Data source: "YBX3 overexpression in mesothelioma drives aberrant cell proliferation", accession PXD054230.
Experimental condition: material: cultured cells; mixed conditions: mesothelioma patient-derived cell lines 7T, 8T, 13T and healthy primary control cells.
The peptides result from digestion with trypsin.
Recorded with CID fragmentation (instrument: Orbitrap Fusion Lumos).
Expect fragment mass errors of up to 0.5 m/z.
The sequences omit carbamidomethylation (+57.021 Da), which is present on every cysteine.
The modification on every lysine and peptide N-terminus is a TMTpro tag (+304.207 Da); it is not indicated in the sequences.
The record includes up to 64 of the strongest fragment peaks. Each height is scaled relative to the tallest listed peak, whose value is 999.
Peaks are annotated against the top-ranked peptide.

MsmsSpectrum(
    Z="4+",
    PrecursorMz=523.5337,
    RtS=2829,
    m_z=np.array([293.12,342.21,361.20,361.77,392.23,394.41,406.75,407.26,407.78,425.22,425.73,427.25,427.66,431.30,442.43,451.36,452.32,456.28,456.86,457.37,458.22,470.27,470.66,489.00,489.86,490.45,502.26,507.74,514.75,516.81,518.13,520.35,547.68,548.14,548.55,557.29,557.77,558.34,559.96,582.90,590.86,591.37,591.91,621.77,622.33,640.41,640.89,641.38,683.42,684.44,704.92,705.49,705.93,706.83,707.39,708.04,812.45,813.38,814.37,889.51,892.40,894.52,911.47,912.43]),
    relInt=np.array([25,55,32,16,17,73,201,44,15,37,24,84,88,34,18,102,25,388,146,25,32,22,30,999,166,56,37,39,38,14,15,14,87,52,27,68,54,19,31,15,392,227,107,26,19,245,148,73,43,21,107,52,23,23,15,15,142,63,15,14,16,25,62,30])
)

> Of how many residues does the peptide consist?
12 residues.

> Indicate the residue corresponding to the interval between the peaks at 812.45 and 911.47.
The gap comes to 99.02. The residue that fits is valine (V), residue mass 99.07.

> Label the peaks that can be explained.
451.36 = y1; 590.86 = y7++; 640.41 = y8++; 427.66 = y8+++; 704.92 = y9++; 683.42 = b3; 812.45 = b4; 406.75 = b4++; 911.47 = b5; 456.28 = b5++; 894.52 = b5-NH3; 452.32 = y1 13C; 684.44 = b3 13C; 813.38 = b4 13C; 912.43 = b5 13C

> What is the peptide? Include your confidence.
* SQYEVMAEQNRK (0.99)

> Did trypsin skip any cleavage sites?
Count: 1. Location: after R11.

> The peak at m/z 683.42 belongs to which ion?
Peak m/z 683.42 -> b3: the first 3 residues (SQY), charge 1+.

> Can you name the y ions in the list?
y1, y7, y8 and y9.